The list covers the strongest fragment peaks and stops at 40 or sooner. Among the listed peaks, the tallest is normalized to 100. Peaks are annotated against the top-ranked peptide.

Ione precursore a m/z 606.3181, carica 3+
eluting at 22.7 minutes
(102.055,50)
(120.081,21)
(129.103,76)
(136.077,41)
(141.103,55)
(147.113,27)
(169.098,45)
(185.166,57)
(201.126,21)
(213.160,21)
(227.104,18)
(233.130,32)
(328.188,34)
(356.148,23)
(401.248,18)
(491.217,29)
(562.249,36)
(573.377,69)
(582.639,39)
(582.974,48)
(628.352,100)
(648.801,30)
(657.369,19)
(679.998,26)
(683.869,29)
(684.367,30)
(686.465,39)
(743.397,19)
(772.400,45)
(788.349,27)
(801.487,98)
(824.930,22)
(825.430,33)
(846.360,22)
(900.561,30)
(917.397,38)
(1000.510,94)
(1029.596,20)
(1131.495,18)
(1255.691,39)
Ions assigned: immonium E = 102.06, y1-H2O = 129.10, immonium Y = 136.08, a2 = 141.10, y1 = 147.11, b2 = 169.10, internal EP = 227.10, internal EPE = 356.15, y7^2+ = 401.25, internal PYTE = 491.22, b5 = 562.25, y5 = 573.38, y15^3+ = 582.64, y15^3+ isotope = 582.97, y11^2+ = 628.35, y12-H2O^2+ = 683.87, y12-NH3^2+ = 684.37, y6 = 686.47, y13^2+ = 743.40, b7 = 788.35, y7 = 801.49, y14^2+ = 824.93, y14^2+ isotope = 825.43, y8 = 900.56, b8 = 917.40, y9 = 1029.60, b10 = 1131.50, y11 = 1255.69
Best hit: APYTEPEEVDIANKIK
Reliability: 99%
PTMs: none; Precursor error: +3.9 ppm; Explained intensity: 73%; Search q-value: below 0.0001; Protein's organism: Acididesulfobacillus acetoxydans; Observed mass: 1815.932 Da
Probably co-isolated: VIDIDQSPIGR (2+, m/z 606.84): b2 = 213.16, b3 = 328.19, y6 = 657.37, y7 = 772.40, y9 = 1000.51

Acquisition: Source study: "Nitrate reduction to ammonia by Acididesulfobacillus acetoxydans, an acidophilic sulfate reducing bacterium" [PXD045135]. Sampled organism(s): Acididesulfobacillus acetoxydans. Sample conditions: strain: DSM 29876; material: cells; medium: anoxic basal medium with glycerol and yeast extract; time: mid-exponential phase; treatment: sulfate as electron acceptor (20 mM sulfate). Proteins were digested with trypsin. Tandem mass spectra were obtained on Orbitrap Exploris 480 by means of HCD fragmentation.